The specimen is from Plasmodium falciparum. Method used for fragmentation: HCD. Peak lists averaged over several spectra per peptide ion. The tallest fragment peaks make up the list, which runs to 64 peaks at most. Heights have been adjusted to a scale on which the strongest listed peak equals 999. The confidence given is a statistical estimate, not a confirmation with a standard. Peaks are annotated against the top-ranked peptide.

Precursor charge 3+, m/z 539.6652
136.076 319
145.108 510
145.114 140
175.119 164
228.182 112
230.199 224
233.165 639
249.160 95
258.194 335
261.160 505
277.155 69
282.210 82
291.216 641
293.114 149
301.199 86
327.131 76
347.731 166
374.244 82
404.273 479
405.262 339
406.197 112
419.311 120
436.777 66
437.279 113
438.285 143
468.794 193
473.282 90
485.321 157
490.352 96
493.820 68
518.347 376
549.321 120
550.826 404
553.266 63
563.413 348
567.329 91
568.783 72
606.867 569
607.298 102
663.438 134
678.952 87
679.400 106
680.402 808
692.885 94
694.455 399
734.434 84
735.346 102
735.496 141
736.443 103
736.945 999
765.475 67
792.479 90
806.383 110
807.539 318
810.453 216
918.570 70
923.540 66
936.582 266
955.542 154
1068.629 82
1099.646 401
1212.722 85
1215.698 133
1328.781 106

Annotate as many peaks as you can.
680.402: y8²⁺, 291.216: y1, 233.165: internal FI-CO, 606.867: y7²⁺, 145.108: whole tag, 261.160: internal FI, 404.273: y4²⁺, 1099.646: y6, 694.455: y3, 518.347: b3, 563.413: y2, 405.262: b2, 258.194: b1, 136.076: imm(Y), 807.539: y4, 936.582: y5, 230.199: a1, 810.453: b5, 468.794: y5²⁺, 347.731: y3²⁺, 293.114: internal YE, 406.197: internal IYE, 490.352: a3, 249.160: internal IY-CO, 1212.722: y7, 282.210: y2²⁺, 918.570: y5-H2O, 277.155: internal IY, 923.540: b6, 553.266: internal FIYE

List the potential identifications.
[+144.1021]-LFIYELMK[+144.1021]K[+144.1021] (99%)

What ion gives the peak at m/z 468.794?
The signal at m/z 468.794 corresponds to y5²⁺, namely the last 5 residues (ELMKK), charge 2+.